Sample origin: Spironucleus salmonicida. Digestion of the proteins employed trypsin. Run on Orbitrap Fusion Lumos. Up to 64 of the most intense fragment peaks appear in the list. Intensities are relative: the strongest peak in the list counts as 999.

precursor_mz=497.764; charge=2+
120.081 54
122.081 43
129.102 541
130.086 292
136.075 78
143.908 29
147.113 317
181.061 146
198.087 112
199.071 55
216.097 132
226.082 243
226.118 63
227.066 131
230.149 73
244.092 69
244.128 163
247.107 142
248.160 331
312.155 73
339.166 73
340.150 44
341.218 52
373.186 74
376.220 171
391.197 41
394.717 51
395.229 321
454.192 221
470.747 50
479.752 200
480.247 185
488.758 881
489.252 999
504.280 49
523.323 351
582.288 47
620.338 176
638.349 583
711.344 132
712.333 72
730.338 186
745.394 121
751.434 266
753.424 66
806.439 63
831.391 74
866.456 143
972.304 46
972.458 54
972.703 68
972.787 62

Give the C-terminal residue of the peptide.
Lysine (K)

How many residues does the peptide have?
8 amino acid residues.

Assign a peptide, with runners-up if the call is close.
QDIDKFTK [99%]

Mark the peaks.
[(120.081, "imm F"), (129.102, "y1-H2O"), (130.086, "y1-NH3"), (147.113, "y1"), (216.097, "a2"), (226.082, "b2-H2O"), (227.066, "b2-NH3"), (230.149, "y2-H2O"), (244.092, "b2"), (244.128, "int(DK)"), (248.160, "y2"), (339.166, "b3-H2O"), (340.150, "b3-NH3"), (376.220, "y6^2+"), (391.197, "int(DKF)"), (395.229, "y3"), (454.192, "b4-H2O"), (488.758, "p-H2O^2+"), (489.252, "p-NH3^2+"), (504.280, "int(IDKF)"), (523.323, "y4"), (582.288, "b5-H2O"), (620.338, "y5-H2O"), (638.349, "y5"), (730.338, "b6-NH3"), (751.434, "y6"), (831.391, "b7-NH3"), (866.456, "y7")]

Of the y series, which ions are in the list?
y1, y2, y3, y4, y5, y6 and y7.

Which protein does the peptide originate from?
Protein kinase domain-containing protein (SS50377_18364, V6LC62), residues 408 to 415.

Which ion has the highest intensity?
The signal at m/z 489.252 is annotated p-NH3^2+: the whole peptide after loss of ammonia.